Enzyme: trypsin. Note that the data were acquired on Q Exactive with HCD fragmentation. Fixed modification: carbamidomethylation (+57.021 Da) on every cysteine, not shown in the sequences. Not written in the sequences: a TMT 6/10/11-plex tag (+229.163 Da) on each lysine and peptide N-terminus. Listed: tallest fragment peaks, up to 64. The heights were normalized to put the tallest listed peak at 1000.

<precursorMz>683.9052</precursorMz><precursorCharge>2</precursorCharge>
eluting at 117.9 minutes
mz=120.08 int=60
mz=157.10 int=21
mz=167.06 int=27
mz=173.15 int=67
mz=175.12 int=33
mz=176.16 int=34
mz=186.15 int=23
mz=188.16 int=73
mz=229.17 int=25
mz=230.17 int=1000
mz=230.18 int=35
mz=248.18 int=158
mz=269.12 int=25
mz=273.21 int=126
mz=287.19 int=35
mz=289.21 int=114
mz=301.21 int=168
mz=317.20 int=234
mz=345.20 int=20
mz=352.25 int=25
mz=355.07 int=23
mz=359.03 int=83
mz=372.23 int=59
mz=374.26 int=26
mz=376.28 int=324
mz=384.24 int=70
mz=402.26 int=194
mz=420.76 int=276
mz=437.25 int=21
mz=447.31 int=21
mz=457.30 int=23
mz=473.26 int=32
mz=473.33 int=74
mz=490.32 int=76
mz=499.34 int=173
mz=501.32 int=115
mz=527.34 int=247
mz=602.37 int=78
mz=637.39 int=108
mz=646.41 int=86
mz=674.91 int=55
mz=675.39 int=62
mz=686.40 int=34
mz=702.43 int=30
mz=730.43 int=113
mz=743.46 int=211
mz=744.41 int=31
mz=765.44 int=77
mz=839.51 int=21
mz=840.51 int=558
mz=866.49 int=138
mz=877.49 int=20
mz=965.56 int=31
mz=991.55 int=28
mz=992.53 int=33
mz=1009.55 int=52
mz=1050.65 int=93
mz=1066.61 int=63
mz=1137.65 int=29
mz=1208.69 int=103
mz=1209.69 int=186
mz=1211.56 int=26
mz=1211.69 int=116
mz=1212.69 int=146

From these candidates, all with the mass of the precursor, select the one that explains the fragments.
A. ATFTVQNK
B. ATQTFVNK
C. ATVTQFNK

Answer: C
Matched b and y ions by option: 8 for A, 8 for B and 13 for C.

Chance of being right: 99%
Peak labels: 120.08 = immonium F, 230.17 = tag ion, 273.21 = a1, 301.21 = b1, 374.26 = a2, 376.28 = y1, 384.24 = b2-H2O, 402.26 = b2, 473.33 = a3, 490.32 = y2, 501.32 = b3, 602.37 = b4, 637.39 = y3, 674.91 = precursor-H2O++, 675.39 = precursor-NH3++, 702.43 = a5, 730.43 = b5, 765.44 = y4, 866.49 = y5, 877.49 = b6, 965.56 = y6, 1066.61 = y7